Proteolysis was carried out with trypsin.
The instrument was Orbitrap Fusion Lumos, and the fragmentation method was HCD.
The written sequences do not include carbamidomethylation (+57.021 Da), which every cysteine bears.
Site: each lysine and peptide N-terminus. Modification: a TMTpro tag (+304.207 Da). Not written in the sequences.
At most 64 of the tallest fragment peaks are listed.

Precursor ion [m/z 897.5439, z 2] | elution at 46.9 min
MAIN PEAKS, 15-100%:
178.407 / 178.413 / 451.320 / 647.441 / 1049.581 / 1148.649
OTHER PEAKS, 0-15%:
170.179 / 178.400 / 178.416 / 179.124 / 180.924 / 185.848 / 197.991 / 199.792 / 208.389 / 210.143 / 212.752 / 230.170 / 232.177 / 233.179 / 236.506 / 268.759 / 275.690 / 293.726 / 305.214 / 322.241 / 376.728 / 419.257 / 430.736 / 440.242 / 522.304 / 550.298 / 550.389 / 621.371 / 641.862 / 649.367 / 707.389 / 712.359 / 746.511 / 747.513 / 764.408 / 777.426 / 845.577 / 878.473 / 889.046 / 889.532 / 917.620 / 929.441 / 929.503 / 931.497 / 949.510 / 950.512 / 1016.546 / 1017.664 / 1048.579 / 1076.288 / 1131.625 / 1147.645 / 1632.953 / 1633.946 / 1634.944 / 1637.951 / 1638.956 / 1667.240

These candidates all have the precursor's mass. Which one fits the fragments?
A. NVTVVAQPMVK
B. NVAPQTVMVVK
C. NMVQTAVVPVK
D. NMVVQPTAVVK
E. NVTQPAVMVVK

C
b and y ions matched to peaks: 3 for A, 3 for B, 14 for C, 5 for D and 3 for E.

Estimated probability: 0.99
Peaks accounted for:
451.320 → y1
550.389 → y2
647.441 → y3
746.511 → y4
845.577 → y5
1017.664 → y7
419.257 → b1
550.298 → b2
649.367 → b3
777.426 → b4
878.473 → b5
949.510 → b6
1048.579 → b7
1147.645 → b8
931.497 → b6-H2O
522.304 → a2
621.371 → a3
305.214 → cleaved tag
950.512 → b6 13C